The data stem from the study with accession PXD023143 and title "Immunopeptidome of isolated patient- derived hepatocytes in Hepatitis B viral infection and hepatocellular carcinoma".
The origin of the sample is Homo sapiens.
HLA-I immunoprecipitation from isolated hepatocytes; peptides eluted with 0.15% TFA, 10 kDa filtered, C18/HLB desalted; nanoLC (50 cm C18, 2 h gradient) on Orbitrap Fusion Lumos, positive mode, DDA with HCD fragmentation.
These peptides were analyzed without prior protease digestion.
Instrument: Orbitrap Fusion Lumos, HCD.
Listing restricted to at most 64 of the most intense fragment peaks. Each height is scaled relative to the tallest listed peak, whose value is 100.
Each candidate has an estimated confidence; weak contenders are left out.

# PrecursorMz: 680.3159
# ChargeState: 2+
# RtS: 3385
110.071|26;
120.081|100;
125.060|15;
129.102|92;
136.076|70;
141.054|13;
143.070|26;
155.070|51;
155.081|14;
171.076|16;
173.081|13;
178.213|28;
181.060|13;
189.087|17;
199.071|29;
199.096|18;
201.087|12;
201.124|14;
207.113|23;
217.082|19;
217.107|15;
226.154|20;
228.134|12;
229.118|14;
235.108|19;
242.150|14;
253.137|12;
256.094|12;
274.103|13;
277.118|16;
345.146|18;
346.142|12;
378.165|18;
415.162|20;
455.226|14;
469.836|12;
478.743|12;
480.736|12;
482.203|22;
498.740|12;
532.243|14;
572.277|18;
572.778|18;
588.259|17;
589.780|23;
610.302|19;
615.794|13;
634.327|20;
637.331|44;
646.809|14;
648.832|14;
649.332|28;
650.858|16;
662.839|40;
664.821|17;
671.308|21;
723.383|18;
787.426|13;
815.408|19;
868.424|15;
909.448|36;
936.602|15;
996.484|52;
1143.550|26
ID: ESFSADIKHYY
How sure: 99%
Runners-up: nothing close
Chemical formula: C63H86N14O20
Theoretical neutral mass: 1358.6143 Da
Precursor mass error: +2.2 ppm
Matched intensity: 42%
Cleavages seen: 9 of 10
Source protein: Corticosteroid-binding globulin (SERPINA6, P08185)
Protein positions: 141-151
Measured neutral mass: 1358.617 Da
Peak identities: {"345.146": "y(2)", "482.203": "y(3)", "610.302": "y(4)", "723.383": "y(5)", "909.448": "y(7)", "455.226": "y(7)++", "996.484": "y(8)", "498.740": "y(8)++", "1143.550": "y(9)", "572.277": "y(9)++", "615.794": "y(10)++", "217.082": "b(2)", "589.780": "b(10)++", "199.071": "b(2)-H2O", "346.142": "b(3)-H2O", "189.087": "a(2)", "671.308": "prec-H2O++", "256.094": "internal SAD-H2O", "274.103": "internal SAD", "110.071": "immonium H", "120.081": "immonium F", "136.076": "immonium Y", "572.778": "y(9)++ M+1"}